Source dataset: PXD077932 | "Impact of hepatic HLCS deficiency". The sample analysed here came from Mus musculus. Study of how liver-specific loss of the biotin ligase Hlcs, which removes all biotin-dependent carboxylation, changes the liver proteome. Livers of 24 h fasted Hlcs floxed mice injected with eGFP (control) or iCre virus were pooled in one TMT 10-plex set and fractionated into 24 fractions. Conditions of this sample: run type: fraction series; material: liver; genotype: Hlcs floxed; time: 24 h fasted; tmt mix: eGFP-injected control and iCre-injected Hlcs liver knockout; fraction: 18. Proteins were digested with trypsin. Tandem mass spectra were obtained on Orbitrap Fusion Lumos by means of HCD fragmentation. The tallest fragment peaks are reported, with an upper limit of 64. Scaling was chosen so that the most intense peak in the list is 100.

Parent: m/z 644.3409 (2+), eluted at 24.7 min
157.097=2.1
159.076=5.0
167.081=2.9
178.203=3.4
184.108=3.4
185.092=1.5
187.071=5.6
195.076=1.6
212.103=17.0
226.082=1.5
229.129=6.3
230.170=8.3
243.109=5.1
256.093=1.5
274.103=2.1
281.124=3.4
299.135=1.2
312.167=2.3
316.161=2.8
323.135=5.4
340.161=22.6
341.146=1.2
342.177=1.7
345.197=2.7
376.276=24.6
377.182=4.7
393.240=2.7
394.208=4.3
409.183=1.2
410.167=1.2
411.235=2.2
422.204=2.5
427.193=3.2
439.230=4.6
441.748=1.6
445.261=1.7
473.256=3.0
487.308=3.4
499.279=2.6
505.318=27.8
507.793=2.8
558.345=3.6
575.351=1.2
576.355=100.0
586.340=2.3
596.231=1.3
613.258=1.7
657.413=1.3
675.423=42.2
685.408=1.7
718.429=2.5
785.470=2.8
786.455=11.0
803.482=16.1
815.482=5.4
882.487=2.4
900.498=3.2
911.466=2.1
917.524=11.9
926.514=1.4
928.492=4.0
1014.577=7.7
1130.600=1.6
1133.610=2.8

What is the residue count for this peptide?
10 residues.

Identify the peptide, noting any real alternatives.
DASPNQVAEK[TMT6plex] (confidence 99%)

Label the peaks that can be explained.
* 376.28 = y1 +K[TMT6plex]
* 505.32 = y2 +E
* 576.36 = y3 +A
* 675.42 = y4 +V
* 803.48 = y5 +Q
* 917.52 = y6 +N
* 1014.58 = y7 +P
* 507.79 = y7^2
* 187.07 = b2 +DA
* 274.10 = b3 +S
* 613.26 = b6 +PNQ
* 487.31 = y2-H2O
* 558.35 = y3-H2O
* 657.41 = y4-H2O
* 785.47 = y5-H2O
* 786.46 = y5-NH3
* 393.24 = y5-H2O^2
* 900.50 = y6-NH3
* 499.28 = y7-NH3^2
* 256.09 = b3-H2O
* 596.23 = b6-NH3
* 159.08 = a2
* 157.10 = int SP-CO
* 167.08 = int SP-H2O
* 184.11 = int PN-CO
* 185.09 = int SP
* 212.10 = int PN
* 243.11 = int NQ
* 281.12 = int SPN-H2O
* 299.14 = int SPN
* 340.16 = int PNQ
* 342.18 = int NQV
* 427.19 = int SPNQ
* 439.23 = int PNQV
* 230.17 = cleaved tag

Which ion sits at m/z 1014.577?
That's y7 at m/z 1014.577, in other words the last 7 residues (PNQVAEK), charge 1+.

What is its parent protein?
ER membrane protein complex subunit 8 (Emc8, O70378), residues 98 to 107.

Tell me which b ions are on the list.
b2, b3 and b6.

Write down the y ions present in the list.
y1, y2, y3, y4, y5, y6 and y7.